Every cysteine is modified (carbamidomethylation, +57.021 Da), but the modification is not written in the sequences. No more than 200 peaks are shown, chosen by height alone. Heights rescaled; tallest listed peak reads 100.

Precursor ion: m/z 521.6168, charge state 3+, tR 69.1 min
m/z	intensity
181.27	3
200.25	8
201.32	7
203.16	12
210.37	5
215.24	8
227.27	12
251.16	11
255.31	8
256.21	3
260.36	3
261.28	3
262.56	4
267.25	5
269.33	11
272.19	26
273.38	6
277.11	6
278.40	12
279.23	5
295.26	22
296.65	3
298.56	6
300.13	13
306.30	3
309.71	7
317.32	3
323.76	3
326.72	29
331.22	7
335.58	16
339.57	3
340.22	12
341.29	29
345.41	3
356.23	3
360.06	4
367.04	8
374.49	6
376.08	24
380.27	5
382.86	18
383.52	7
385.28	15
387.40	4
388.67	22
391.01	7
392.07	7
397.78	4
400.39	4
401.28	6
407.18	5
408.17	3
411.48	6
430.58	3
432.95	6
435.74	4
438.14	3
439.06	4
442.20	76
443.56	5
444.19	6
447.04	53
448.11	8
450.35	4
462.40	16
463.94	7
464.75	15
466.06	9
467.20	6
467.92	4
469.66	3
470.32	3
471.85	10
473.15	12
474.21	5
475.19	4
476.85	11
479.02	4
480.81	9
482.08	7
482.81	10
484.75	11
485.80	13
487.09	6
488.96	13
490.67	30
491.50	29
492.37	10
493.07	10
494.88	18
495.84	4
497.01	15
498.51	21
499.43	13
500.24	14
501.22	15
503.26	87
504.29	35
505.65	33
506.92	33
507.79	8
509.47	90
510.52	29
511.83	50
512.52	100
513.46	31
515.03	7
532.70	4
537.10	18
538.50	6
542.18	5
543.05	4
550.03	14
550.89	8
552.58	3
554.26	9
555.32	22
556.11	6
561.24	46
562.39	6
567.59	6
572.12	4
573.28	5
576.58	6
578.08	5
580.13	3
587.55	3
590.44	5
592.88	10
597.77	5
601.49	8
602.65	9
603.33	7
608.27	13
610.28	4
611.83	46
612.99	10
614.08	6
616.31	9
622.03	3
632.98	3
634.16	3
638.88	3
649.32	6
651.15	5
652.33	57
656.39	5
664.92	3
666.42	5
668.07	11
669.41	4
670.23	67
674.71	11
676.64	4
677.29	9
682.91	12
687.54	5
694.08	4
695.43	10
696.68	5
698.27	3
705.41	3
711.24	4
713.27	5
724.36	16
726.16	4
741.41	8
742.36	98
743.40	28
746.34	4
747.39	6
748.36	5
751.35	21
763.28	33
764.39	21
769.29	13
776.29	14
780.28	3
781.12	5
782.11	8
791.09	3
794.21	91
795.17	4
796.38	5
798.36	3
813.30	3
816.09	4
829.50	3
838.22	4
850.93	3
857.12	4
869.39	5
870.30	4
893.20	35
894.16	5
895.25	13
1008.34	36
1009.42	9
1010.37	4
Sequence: VPTPNVSVVDLTCR[Label:13C(6)], secure
Mods: a heavy SILAC label on R14
Calculated monoisotopic mass: 1561.8230 Da
Error: +3.6 ppm
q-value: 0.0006
Measured neutral mass: 1561.829 Da
Ions assigned: 341.29 -> y2 +CR[Label:13C(6)] | 442.20 -> y3 +T | 555.32 -> y4 +L | 670.23 -> y5 +D | 769.29 -> y6 +V | 385.28 -> y6²⁺ | 608.27 -> b6 | 695.43 -> b7 +S | 794.21 -> b8 +V | 447.04 -> b9²⁺ +V | 1008.34 -> b10 +D | 561.24 -> b11²⁺ +L | 611.83 -> b12²⁺ +T | 751.35 -> y6-H2O | 795.17 -> b8 13C | 1009.42 -> b10 13C

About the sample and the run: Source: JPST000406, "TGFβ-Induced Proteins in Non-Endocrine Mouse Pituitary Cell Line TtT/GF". Sample from Mus musculus. Conditions of this sample: strain: TtT/GF; material: cultured cells; silac mix: vehicle (light) and SB431542 TGFβ receptor I inhibitor (heavy); fraction: fraction 12. Protease: trypsin. Tandem mass spectra were obtained on LTQ Orbitrap. MS2 resolution: low (0.5 m/z tolerance).